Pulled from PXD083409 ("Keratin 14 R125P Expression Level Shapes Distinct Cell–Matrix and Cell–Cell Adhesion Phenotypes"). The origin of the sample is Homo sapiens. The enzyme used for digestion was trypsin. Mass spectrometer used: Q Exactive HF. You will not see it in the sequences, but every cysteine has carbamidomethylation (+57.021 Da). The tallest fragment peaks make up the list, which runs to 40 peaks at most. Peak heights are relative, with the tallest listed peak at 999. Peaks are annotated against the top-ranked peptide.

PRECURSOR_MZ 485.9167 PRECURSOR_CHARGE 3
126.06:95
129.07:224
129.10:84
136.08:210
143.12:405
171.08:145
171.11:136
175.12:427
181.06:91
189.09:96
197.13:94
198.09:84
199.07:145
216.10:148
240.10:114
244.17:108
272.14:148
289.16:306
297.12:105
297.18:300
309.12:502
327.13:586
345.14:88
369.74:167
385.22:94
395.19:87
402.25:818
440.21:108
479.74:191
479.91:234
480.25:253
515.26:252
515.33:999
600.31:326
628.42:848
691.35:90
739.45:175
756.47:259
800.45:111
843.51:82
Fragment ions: y1 = 175.12 | y4^2 = 297.18 | y7^2 = 479.74 | y8^2 = 515.26 | y10^2 = 600.31 | y5-NH3 = 691.35 | b2-NH3 = 240.10 | b3-NH3 = 297.12 | parent-H2O^3 = 479.91 | parent-NH3^3 = 480.25 | imm Y = 136.08
ID: QQGLASYDYVRR, 0.90
PTMs: none | Intensity explained: 26% | From protein: Plectin (PLEC, Q15149) | Species: Homo sapiens | Order not fixed by the main ion series: G3-L4, S6-D8, Y9-R11